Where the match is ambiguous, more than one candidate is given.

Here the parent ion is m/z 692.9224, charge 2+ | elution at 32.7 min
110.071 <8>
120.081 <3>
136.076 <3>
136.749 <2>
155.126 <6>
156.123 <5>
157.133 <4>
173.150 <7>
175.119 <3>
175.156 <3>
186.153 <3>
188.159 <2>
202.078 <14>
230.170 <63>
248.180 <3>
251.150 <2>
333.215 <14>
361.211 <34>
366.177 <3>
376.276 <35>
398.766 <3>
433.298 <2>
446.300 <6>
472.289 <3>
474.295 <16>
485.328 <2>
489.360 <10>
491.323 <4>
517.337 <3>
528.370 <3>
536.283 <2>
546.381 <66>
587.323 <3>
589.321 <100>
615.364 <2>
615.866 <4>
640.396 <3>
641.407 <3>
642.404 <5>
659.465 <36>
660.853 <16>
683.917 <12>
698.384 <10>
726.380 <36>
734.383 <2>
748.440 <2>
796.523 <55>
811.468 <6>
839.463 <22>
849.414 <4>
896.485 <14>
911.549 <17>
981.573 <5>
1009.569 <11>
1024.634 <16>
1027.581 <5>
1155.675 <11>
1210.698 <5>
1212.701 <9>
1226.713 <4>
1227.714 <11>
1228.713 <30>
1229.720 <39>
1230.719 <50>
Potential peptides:
#1 [TMT6plex]-MLDHLGLK[TMT6plex]: 0.99
Molecular formula: C57[13C]8H111N13[15N]2O15S
Matched intensity: 68%
Cleavage: one end was not made by the enzyme
Order not shown by the fragments: none
Peak identities:
589.321: b3+
546.381: y3+
230.170: intact tag
796.523: y5+
726.380: b4+
659.465: y4+
376.276: y1+
361.211: b1+
839.463: b5+
911.549: y6+
1024.634: y7+
474.295: b2+
333.215: a1+
896.485: b6+
683.917: prec-H2O++
1009.569: b7+
489.360: y2+
698.384: a4+
110.071: imm(H)
446.300: a2+
811.468: a5+
981.573: a7+
366.177: int. LDH
528.370: y3-H2O+
398.766: y5++
251.150: int. HL

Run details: The origin of the sample is Chryseobacterium sp. P567. Sample details: strain: WX1; material: cells; time: 24 h; medium: doxycycline degradation medium. The digest was prepared with trypsin. Which instrument and fragmentation? Orbitrap Exploris 480 and HCD.